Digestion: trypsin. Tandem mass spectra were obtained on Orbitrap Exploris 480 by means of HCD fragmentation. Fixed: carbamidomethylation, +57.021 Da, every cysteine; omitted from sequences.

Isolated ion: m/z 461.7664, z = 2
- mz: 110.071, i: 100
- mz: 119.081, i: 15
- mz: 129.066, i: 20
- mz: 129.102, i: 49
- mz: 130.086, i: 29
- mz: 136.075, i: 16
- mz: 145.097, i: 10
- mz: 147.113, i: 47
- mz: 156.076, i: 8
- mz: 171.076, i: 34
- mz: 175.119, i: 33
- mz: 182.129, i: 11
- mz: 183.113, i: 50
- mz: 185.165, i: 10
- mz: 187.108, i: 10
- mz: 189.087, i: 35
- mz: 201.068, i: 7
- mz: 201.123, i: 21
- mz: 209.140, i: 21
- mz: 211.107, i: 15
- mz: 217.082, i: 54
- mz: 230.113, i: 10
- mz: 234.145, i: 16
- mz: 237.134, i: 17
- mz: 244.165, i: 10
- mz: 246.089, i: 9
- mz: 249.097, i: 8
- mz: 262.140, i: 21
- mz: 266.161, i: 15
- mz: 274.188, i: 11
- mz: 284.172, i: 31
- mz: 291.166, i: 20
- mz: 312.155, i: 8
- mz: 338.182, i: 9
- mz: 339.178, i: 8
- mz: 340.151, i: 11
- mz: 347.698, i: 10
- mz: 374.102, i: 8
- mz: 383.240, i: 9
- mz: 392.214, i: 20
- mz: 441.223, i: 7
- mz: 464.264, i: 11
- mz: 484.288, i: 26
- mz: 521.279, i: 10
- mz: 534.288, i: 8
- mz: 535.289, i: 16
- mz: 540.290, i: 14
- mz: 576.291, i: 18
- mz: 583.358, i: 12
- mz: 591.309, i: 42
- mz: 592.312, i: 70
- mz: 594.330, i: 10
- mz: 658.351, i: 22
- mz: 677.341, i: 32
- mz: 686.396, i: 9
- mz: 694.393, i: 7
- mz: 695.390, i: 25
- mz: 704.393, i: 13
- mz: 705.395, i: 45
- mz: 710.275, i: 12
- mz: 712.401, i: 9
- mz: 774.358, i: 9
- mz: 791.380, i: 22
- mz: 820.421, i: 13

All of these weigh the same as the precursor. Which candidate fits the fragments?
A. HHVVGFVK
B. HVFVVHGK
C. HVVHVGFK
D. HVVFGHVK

Answer D: HVVFGHVK.

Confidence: high
Marked peaks: 110.071 -> Imm-H; 129.102 -> y1-H2O; 130.086 -> y1-NH3; 147.113 -> y1; 209.140 -> a2; 237.134 -> b2; 339.178 -> b6 2+; 383.240 -> y3; 441.223 -> int. VFGH; 540.290 -> b5; 677.341 -> b6; 686.396 -> y6
Probable second peptide in the scan: TDLGAATGSK (2+, m/z 460.74): 217.082 -> b2; 234.145 -> y2; 291.166 -> y3; 392.214 -> y4; 534.288 -> y6; 591.309 -> y7; 704.393 -> y8; 774.358 -> b9